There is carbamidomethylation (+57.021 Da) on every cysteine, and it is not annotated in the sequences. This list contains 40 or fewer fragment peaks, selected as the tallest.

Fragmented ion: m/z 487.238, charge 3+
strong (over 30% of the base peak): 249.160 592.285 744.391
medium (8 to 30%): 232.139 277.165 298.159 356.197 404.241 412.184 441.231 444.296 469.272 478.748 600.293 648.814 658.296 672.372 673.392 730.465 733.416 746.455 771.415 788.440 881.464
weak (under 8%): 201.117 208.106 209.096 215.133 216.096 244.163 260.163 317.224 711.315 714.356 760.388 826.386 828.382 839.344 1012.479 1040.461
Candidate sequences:
1. YIGNMHGNEVLGR: 0.90
Mods: none
Elemental formula: C62H98N20O19S
Cleavages seen: 5 of 12
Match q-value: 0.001
Annotation:
- 232.14: y2+
- 249.16: a2+
- 441.23: y8++
- 444.30: y4+
- 592.29: y11++
- 744.39: y7+
- 881.46: y8+

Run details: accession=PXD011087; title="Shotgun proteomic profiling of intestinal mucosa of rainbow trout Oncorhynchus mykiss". Taxon: Oncorhynchus mykiss. Conditions of this sample: material: posterior intestinal mucosa; treatment: mock exposure (sterile tryptic soya broth); time: 3 days post exposure; extract: FASP tryptic digest. Digestion protease: trypsin. The mass spectrometer used for acquisition was TripleTOF 5600.